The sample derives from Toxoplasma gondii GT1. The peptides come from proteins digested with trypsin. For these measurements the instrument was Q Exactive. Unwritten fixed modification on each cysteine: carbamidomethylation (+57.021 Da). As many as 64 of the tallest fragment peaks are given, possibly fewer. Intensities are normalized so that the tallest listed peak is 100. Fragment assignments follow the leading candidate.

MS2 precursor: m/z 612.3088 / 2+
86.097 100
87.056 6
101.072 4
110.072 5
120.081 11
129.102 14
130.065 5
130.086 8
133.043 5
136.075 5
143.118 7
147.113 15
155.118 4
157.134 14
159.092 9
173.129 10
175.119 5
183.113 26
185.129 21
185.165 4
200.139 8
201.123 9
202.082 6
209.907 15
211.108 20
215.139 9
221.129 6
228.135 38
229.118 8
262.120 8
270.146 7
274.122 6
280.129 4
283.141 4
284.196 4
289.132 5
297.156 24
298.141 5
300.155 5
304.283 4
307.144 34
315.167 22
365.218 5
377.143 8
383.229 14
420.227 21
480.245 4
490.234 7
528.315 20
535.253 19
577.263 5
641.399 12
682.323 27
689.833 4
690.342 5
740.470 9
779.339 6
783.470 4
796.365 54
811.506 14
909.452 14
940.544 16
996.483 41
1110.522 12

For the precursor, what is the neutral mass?
Applying (m/z − 1.00728) × 2 yields 1222.603 Da.

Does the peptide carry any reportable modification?
No modifications to list.

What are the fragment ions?
147.113: y1 +K
307.144: y2 +C
420.227: y3 +L
535.253: y4 +D
682.323: y5 +F
796.365: y6 +N
909.452: y7 +L
996.483: y8 +S
1110.522: y9 +N
228.135: b2 +LN
315.167: b3 +S
129.102: y1-18
130.086: y1-17
289.132: y2-18
779.339: y6-17
490.234: y8-17^2+
211.108: b2-17
297.156: b3-18
298.141: b3-17
200.139: a2
173.129: internal SL-28
183.113: internal SL-18
201.123: internal SL
202.082: internal NS
229.118: internal DL
262.120: internal NF
274.122: internal LC
377.143: internal NFD
86.097: Imm-L/I
87.056: Imm-N
120.081: Imm-F
133.043: Imm-C(cam)

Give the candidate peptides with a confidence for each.
LNSLNFDLCK (0.99)

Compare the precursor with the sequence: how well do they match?
theoretical_mz=612.3081; error=+1.2 ppm.